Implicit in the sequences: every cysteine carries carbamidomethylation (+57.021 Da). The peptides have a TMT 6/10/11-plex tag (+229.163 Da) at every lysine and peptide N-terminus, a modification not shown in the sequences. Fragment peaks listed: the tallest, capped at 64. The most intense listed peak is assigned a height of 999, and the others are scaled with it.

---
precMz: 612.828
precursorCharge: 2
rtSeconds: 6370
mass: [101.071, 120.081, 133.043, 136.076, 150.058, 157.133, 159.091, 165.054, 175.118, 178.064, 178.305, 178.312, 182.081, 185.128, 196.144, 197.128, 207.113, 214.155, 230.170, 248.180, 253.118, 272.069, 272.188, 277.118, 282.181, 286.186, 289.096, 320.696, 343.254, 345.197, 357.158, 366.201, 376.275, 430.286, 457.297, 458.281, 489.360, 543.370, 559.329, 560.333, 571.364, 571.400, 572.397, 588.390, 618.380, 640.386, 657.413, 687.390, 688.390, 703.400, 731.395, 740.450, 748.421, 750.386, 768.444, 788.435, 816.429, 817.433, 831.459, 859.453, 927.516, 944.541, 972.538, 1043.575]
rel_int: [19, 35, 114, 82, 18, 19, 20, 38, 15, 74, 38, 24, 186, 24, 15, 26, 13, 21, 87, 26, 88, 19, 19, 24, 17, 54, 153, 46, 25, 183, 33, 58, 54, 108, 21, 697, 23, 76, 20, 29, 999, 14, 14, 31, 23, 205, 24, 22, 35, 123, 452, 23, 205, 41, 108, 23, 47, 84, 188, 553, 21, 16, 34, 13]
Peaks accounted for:
571.364: b3
458.281: b2
859.453: b5
731.395: b4
831.459: a5
182.081: y1
345.197: b1
289.096: int CQ
703.400: a4
133.043: imm(C(cam))
430.286: a2
253.118: y2
230.170: intact tag
136.076: imm(Y)
543.370: a3
366.201: y3
972.538: b6
185.128: int IA
157.133: int IA-CO
101.071: imm(Q)
944.541: a6
1043.575: b7
Likeliest peptide: DIICQIAY
Conf.: 99%
Mods: only the fixed ones | Chemical formula: C52[13C]4H90N11[15N]O16S | Explained intensity: 72% | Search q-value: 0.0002 | Taxon: Mus musculus | Cleavage: one end was not made by the enzyme | Order not shown by the fragments: none

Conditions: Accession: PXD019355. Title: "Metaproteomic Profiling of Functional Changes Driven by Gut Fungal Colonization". The sample was prepared from Mus musculus. The sample: material: jejunal tissue. Enzyme used for proteolysis: trypsin. Instrument: Orbitrap Fusion Lumos; fragmentation: HCD.